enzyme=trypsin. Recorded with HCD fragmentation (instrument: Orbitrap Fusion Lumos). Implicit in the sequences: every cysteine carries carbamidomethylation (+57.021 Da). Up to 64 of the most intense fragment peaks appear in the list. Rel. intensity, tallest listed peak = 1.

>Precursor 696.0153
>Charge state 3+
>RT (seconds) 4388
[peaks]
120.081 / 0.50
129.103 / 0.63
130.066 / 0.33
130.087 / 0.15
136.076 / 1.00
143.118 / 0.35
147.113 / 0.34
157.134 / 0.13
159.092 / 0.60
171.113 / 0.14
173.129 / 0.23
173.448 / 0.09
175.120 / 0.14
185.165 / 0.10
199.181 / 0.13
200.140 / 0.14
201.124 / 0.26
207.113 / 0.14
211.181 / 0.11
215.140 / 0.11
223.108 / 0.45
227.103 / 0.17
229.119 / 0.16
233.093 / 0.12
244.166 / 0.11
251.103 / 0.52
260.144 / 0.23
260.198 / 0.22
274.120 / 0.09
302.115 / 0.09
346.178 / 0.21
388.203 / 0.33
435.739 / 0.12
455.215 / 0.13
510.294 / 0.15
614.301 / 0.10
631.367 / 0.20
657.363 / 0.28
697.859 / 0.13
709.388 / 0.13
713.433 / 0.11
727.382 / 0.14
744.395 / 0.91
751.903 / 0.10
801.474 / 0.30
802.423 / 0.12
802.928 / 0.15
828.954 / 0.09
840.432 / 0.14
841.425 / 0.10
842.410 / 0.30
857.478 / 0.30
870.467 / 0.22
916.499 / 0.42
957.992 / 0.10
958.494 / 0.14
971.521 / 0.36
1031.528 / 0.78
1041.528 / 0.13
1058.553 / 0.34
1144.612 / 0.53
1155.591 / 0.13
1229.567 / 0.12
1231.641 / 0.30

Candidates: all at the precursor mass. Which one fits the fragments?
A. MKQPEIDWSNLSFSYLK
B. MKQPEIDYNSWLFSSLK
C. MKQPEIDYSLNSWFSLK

It's A: MKQPEIDWSNLSFSYLK. Matched b and y ion counts: 14 for A, 7 for B and 7 for C.

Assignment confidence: 99%
What each peak is: 136.076 -> Imm-Y, 744.395 -> y6, 129.103 -> y1-H2O, 159.092 -> Imm-W, 251.103 -> int SY, 120.081 -> Imm-F, 223.108 -> int SY-CO, 971.521 -> y8, 147.113 -> y1, 1058.553 -> y9, 388.203 -> b3, 842.410 -> b7, 857.478 -> y7, 657.363 -> y5, 201.124 -> int LS, 173.129 -> int LS-CO, 260.144 -> b2, 260.198 -> y2, 227.103 -> int PE, 229.119 -> int ID, 130.087 -> y1-NH3, 510.294 -> y4, 727.382 -> b6, 1041.528 -> y9-NH3, 455.215 -> int PEID, 1229.567 -> b10, 233.093 -> int SY-H2O, 614.301 -> b5, 274.120 -> int WS, 302.115 -> int DW